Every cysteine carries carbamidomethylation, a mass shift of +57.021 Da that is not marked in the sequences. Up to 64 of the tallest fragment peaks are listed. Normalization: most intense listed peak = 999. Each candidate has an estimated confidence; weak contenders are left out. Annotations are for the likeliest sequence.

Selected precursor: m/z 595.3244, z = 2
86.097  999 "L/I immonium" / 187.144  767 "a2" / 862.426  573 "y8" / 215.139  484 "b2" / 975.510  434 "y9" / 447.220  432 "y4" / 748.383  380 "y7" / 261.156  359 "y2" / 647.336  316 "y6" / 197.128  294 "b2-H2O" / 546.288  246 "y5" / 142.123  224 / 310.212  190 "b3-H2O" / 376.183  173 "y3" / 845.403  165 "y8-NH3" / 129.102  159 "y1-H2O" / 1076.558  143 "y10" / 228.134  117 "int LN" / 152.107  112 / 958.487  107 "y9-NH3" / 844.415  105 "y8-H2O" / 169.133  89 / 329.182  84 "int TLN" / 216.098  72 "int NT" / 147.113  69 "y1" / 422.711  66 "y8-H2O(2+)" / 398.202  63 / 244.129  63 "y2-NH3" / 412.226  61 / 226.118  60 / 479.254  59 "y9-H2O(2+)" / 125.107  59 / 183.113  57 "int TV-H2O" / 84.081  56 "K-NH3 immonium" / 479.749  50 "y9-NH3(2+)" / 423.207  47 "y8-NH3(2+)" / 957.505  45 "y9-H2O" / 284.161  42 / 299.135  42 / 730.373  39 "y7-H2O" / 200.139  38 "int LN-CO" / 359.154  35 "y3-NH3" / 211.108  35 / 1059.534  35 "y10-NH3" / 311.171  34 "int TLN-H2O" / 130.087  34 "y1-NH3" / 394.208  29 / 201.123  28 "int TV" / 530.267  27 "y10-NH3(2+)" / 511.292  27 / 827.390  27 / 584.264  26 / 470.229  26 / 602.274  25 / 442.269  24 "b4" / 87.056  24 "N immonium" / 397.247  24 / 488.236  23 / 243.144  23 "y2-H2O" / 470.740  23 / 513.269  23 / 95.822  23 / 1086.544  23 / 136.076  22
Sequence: LTLNTTVADNK
Estimated confidence: 99%
Precursor mass error: -0.6 ppm | Explained intensity: 87% | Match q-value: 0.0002 | Order taken from the database: none

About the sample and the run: This one is from Segatella baroniae B14. The proteins were cleaved with trypsin. The spectra come from Q Exactive HF, and fragmentation was by HCD.